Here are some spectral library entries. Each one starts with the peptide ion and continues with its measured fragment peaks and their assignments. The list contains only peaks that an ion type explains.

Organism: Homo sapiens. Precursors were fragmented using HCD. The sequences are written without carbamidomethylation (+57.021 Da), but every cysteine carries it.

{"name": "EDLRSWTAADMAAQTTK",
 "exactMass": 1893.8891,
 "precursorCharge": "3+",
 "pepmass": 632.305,
 "mz": [104.053,143.081,147.113,159.092,173.092,219.080,247.075,248.161,258.109,318.112,349.208,435.710,460.242,471.230,477.267,548.304,573.270,619.341,750.381,787.372,865.409,870.411,888.420,936.447,941.451,959.461,1007.484,1030.505,1145.524],
 "intensity": [34,10,15,10,10,13,10,15,18,10,25,14,11,15,20,76,12,100,51,19,71,28,22,40,14,25,17,10,37],
 "annotation": ["imm. M","internal-AA","y1","imm. W","internal-TA","internal-DM-CO","internal-DM","y2","internal-AAD","internal-ADM","y3","b7-H2O++","y4-NH3","b8-H2O++","y4","y5","b10++","y6","y7","b6","y8","b7-H2O","b7","y9","b8-H2O","b8","y10","b9","b10"]}
Confidence: very strong